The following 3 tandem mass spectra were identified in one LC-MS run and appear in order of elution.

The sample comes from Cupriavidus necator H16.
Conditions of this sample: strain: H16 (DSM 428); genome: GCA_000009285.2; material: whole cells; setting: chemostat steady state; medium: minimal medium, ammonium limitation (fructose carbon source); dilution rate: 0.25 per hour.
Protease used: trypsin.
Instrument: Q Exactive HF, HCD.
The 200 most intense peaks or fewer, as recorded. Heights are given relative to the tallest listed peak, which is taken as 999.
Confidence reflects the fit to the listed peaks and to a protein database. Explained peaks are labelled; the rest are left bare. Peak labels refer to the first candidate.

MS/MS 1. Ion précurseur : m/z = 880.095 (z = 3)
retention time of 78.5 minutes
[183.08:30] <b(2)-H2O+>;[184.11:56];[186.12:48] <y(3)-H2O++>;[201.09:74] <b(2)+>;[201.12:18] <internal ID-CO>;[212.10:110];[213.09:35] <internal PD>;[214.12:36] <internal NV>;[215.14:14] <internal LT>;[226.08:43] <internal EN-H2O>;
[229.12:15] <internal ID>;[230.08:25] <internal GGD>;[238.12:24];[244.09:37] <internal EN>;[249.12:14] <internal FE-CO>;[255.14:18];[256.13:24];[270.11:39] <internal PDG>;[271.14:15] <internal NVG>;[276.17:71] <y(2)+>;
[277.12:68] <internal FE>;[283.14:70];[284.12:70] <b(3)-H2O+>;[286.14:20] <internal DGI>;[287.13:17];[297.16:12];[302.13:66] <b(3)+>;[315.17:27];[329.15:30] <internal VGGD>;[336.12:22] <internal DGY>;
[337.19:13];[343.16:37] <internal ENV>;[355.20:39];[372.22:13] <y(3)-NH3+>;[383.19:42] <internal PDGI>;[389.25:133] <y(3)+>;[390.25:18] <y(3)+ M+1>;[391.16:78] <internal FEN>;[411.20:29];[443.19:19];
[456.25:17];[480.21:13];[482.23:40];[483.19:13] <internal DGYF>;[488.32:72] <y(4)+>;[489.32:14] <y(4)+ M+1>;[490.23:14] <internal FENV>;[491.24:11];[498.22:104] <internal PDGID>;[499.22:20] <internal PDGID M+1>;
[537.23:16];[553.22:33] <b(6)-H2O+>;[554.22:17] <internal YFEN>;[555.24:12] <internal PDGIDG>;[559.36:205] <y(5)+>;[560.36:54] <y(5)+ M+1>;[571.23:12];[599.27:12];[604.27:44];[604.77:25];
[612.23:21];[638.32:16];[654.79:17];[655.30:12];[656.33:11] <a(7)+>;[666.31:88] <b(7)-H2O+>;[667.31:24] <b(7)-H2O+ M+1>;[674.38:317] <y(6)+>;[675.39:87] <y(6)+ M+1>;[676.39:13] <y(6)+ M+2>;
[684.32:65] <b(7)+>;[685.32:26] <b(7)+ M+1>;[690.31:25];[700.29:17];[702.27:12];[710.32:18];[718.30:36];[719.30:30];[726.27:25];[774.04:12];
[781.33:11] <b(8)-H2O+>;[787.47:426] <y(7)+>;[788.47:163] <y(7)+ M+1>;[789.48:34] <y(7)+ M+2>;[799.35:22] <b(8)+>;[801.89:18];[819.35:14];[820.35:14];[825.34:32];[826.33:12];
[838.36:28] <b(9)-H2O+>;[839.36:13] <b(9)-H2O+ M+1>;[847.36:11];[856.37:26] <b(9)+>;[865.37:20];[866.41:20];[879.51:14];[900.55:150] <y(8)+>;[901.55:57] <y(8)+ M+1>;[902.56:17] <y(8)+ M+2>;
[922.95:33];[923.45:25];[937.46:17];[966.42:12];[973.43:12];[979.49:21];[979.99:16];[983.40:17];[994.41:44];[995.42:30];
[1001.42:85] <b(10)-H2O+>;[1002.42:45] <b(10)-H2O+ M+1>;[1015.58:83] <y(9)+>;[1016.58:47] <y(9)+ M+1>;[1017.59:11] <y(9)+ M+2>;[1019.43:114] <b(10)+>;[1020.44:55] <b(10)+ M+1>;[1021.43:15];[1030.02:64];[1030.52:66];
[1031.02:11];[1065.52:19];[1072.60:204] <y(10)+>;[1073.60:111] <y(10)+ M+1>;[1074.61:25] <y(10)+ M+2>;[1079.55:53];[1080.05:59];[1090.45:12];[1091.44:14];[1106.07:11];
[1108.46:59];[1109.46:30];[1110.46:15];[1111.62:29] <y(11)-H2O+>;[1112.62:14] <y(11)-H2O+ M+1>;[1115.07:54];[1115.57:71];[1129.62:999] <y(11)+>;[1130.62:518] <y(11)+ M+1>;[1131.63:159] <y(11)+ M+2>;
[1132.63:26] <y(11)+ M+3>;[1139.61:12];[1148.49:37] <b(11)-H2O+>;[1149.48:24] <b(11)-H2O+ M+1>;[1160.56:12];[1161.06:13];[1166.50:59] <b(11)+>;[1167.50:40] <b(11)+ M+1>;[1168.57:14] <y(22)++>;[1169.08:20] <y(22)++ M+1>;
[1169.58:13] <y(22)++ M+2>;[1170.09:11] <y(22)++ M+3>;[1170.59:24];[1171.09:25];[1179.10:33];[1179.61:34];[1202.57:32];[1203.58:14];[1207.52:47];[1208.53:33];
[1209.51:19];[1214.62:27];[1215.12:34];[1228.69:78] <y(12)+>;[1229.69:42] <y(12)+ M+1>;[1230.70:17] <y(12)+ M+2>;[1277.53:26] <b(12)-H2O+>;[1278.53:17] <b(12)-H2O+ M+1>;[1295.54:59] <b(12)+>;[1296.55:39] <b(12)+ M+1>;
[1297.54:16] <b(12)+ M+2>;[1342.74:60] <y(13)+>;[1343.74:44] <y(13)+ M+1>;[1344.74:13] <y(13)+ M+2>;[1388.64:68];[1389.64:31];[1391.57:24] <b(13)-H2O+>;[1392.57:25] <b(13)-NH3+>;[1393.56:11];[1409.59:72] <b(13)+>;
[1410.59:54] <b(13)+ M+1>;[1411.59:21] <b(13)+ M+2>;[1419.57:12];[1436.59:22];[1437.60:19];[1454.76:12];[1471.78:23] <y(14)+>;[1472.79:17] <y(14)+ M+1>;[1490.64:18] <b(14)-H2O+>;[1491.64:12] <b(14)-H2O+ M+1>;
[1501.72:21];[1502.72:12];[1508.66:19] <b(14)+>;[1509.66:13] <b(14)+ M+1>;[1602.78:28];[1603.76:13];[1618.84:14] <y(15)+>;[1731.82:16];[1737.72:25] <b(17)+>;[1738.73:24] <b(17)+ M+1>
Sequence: EATPDGIDGYFENVGGDILDAVLTR selected as M+1
Confidence in the match: 99%
Formula: C115H177N29O42 | Neutral mass: 2637.263 Da (M+1 peak) | Order not fixed by the main ion series: E1-A2, P4-I7, T24-R25

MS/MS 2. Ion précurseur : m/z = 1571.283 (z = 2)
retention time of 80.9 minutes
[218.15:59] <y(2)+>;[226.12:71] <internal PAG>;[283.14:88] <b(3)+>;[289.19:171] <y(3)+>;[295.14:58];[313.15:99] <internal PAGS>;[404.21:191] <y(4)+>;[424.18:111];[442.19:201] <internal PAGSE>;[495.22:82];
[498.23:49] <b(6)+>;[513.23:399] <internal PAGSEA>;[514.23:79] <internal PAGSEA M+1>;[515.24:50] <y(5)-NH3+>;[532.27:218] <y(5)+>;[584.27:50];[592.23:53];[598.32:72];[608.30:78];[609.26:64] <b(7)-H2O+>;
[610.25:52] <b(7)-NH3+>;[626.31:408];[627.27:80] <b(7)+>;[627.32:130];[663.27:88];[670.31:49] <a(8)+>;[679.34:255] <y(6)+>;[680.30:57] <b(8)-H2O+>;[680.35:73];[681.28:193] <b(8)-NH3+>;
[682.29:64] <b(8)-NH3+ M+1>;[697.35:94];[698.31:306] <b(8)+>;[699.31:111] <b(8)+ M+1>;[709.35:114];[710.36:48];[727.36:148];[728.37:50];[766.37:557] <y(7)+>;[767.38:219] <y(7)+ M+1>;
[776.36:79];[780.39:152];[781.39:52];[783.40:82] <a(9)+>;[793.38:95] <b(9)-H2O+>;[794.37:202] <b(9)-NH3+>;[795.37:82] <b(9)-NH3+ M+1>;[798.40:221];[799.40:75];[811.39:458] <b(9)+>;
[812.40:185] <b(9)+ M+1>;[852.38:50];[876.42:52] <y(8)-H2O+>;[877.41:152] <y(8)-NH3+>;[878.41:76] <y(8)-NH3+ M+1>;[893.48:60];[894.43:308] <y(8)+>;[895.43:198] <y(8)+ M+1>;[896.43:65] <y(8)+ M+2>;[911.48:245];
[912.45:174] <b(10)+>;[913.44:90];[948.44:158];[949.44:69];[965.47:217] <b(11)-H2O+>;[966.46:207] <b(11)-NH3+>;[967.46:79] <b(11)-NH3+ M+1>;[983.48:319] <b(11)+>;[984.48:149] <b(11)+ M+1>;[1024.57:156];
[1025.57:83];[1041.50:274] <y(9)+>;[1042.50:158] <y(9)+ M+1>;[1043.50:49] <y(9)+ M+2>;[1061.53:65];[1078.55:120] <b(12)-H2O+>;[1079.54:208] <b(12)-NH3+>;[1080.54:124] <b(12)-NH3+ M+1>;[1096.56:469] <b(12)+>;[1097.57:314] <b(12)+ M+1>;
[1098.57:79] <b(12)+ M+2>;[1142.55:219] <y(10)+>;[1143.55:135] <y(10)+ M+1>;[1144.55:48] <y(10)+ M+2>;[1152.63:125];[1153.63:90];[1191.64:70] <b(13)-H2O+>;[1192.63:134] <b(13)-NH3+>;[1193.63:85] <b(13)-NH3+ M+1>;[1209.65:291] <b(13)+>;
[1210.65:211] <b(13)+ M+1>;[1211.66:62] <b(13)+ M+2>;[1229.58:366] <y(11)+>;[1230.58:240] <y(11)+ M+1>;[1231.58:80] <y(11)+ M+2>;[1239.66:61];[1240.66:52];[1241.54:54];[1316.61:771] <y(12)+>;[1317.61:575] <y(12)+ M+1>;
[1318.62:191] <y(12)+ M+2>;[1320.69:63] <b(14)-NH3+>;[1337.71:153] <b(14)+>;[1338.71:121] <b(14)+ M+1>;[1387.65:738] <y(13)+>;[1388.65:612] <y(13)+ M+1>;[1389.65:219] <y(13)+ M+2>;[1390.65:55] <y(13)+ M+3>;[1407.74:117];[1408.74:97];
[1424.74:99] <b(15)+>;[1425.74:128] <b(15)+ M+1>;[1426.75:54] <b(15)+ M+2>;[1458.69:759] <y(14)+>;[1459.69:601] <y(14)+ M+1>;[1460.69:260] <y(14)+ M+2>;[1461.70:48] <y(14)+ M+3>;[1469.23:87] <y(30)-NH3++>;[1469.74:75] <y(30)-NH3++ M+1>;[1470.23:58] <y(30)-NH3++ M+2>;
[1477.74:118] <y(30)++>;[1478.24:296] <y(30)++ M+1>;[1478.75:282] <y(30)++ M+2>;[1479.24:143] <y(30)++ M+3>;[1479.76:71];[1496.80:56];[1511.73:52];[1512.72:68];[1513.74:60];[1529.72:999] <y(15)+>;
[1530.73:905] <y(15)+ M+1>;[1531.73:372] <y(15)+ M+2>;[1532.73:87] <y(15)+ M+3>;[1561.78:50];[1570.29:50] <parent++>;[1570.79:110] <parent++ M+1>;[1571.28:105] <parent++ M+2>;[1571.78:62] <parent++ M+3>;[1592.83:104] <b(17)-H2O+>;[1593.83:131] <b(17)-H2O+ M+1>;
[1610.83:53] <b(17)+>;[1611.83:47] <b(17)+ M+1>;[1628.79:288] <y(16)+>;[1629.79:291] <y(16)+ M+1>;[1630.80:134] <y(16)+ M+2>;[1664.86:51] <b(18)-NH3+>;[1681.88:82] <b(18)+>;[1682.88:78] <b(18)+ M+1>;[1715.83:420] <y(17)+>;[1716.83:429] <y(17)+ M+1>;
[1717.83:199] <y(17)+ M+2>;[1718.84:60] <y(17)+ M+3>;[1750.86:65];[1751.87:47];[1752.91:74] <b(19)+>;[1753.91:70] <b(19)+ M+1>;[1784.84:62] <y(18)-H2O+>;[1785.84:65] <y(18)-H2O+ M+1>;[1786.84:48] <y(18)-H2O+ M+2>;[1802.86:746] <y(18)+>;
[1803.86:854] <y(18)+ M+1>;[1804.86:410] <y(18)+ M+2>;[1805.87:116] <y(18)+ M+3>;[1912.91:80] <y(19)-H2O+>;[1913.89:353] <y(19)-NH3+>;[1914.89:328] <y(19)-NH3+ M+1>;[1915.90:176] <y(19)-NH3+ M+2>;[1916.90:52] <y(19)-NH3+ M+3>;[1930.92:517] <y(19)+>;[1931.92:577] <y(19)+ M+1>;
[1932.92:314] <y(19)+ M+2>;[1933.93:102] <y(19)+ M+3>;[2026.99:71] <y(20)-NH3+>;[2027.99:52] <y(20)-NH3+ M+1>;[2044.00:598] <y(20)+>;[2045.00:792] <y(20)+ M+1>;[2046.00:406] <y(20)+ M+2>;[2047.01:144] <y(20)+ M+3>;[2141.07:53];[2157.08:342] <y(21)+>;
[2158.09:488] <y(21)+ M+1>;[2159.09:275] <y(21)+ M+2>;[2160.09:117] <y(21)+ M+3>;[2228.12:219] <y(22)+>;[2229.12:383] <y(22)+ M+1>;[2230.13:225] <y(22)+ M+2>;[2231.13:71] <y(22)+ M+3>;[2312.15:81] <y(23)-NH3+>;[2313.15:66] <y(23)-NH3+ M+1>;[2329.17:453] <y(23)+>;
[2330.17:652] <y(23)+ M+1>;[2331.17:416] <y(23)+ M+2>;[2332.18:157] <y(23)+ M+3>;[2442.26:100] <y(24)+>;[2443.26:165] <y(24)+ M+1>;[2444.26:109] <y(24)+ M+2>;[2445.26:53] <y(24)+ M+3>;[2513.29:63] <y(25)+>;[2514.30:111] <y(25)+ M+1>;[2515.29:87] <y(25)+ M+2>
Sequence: NAPAGSEAITALLQSSVAAASSTFQSFQDAAK selected as M+2
Confidence in the match: 99%
Formula: C135H215N37O49 | Neutral mass: 3140.551 Da (M+2 peak) | Order not fixed by the main ion series: N1-A2, A4-S6, A31-K32

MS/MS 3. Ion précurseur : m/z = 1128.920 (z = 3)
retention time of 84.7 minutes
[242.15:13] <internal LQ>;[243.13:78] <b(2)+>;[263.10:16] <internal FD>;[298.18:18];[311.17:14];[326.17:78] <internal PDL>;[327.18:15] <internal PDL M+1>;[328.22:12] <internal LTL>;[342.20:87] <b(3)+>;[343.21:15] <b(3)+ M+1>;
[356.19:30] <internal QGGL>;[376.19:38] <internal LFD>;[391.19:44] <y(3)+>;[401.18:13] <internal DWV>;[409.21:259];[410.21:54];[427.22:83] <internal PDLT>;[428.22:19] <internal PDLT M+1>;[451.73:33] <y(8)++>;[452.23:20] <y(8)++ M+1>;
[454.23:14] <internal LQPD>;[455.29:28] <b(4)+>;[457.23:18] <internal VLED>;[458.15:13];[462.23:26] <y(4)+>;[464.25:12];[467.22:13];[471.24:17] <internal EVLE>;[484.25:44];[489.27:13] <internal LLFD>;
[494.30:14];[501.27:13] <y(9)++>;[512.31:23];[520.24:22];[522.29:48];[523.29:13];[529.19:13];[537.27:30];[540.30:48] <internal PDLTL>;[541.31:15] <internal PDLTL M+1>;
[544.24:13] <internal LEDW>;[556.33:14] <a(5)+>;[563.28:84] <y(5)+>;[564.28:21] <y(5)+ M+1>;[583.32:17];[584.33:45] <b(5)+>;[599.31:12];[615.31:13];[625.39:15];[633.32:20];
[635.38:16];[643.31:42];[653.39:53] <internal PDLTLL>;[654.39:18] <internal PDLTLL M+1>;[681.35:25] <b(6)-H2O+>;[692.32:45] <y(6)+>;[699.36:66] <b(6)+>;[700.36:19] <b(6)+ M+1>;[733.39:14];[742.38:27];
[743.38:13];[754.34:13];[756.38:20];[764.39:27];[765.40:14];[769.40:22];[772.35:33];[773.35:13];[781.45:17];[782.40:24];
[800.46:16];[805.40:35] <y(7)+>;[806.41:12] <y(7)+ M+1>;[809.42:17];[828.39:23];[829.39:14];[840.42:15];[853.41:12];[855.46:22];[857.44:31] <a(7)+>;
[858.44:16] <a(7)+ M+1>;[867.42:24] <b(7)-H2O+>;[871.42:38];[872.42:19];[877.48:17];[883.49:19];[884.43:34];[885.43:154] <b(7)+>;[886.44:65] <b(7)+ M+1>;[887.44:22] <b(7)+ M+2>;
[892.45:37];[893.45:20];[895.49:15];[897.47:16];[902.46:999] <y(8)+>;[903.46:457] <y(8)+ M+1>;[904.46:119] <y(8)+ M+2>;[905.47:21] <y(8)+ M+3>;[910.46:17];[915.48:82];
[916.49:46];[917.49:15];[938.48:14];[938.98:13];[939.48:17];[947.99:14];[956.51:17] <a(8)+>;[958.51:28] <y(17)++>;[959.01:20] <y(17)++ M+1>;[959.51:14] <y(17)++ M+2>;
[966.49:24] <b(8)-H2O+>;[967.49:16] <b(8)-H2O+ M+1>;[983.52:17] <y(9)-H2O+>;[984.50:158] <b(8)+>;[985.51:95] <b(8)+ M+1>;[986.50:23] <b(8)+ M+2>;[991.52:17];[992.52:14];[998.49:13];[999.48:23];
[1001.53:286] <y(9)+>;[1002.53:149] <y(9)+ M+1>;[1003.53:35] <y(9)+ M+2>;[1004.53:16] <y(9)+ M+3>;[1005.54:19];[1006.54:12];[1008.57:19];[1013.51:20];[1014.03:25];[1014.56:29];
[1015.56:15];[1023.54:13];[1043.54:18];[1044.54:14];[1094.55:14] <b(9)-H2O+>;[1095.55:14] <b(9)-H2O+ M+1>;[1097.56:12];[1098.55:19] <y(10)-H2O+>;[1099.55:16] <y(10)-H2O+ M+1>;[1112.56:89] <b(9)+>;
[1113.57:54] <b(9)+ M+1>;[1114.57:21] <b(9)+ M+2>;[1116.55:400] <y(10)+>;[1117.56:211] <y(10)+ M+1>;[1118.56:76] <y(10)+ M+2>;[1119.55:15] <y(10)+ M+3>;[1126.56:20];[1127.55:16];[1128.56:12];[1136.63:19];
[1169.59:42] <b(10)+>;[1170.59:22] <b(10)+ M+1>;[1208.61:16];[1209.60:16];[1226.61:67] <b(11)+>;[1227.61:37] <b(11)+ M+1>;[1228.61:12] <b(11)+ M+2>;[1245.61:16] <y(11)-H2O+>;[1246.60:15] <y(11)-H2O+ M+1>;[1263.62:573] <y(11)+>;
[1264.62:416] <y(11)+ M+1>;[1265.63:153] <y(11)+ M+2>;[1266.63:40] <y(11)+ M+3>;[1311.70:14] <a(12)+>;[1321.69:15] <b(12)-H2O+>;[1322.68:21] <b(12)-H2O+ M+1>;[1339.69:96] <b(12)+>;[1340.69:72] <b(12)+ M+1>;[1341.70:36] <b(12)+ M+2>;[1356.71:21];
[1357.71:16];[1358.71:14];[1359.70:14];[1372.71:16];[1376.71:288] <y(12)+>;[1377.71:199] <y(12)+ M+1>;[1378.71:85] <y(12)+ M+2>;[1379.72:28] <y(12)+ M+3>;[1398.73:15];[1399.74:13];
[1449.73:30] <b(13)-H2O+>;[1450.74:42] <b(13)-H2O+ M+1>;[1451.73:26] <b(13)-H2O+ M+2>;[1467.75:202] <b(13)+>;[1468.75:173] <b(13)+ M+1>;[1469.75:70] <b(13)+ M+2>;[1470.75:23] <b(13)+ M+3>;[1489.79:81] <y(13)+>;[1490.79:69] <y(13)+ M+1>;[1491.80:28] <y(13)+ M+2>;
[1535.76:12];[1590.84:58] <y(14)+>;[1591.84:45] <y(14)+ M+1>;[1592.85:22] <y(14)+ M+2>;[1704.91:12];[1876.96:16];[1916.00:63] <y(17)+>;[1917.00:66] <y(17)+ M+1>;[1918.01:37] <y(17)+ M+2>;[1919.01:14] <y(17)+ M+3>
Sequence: LEVLEDWVQGGLQPDLTLLFDVPLETASER selected as M+2
Confidence in the match: 99%
Formula: C153H240N36O50 | Neutral mass: 3383.738 Da (M+2 peak) | Order not fixed by the main ion series: L1-E2, P14-L16, S28-R30